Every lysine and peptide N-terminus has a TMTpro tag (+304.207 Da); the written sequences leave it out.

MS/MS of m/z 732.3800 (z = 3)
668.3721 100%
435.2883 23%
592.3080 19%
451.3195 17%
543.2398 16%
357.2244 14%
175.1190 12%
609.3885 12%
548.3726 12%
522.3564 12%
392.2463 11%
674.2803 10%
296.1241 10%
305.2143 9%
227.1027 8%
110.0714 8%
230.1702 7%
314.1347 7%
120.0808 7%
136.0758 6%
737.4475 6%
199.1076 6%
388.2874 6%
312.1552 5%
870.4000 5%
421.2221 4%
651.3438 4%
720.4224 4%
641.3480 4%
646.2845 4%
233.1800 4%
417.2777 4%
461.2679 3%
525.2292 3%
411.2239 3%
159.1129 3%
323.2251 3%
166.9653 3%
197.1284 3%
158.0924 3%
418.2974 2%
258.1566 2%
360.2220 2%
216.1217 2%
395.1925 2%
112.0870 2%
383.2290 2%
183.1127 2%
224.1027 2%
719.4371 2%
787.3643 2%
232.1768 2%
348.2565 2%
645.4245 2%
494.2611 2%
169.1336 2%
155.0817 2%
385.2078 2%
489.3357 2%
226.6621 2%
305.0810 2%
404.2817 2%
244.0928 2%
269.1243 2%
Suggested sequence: SC[Trioxidation]MLTGTPESVQSAK 0.90
Monoisotopic mass: 2194.1107 Da
Error: +3.4 ppm
Intensity explained: 30%
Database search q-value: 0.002
Source protein: Far upstream element-binding protein 1 (FUBP1, Q96AE4)
Organism: Homo sapiens
Order not shown by the fragments: T5-V11
Peak identities:
| m/z | ion |
|---|---|
| 451.3195 | y1 |
| 543.2398 | b2 |
| 609.3885 | y3 |
| 522.3564 | y2 |
| 392.2463 | b1 |
| 674.2803 | b3 |
| 296.1241 | internal PES-H2O |
| 305.2143 | whole tag |
| 314.1347 | internal PES |
| 737.4475 | y4 |
| 870.4000 | b5-H2O |
| 720.4224 | y4-NH3 |
| 646.2845 | a3 |
| 525.2292 | b2-H2O |
| 360.2220 | y4-H2O 2+ |
| 719.4371 | y4-H2O |
| 787.3643 | b4 |

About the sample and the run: The biological source of the sample is Homo sapiens. Conditions of this sample: strain: LNCaP; material: nuclear lysate. Cleavage enzyme: trypsin. Fragmentation by HCD; spectra measured on Orbitrap Exploris 480.